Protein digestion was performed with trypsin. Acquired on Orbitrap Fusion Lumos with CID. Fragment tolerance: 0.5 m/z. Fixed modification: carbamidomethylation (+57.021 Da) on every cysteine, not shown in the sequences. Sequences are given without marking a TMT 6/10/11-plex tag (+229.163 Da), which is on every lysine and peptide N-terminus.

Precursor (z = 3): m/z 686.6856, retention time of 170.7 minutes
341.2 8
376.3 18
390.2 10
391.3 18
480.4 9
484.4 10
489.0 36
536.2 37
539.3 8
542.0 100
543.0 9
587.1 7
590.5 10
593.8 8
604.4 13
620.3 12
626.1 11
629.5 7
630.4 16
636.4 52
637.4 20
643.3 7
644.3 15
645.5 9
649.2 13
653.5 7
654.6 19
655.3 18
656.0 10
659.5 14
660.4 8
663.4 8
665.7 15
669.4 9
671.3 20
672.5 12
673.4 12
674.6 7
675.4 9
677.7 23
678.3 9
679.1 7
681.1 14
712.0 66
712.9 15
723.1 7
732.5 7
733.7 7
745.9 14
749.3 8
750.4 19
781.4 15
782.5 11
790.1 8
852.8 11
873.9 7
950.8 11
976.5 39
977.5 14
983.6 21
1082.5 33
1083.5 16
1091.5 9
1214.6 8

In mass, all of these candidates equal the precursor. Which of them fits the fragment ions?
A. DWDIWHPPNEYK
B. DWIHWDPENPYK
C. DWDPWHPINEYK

Selected: B, DWIHWDPENPYK.

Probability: 0.99
Interpreted peaks:
376.3  y1
539.3  y2
636.4  y3
750.4  y4
976.5  y6
489.0  y6++
1091.5  y7
644.3  b3
781.4  b4
391.3  b4++
484.4  b5++
1082.5  b6
542.0  b6++
590.5  b7++
655.3  b8++
712.0  b9++
732.5  y4-H2O
630.4  y8-H2O++
637.4  y3 isotope
977.5  y6 isotope
1083.5  b6 isotope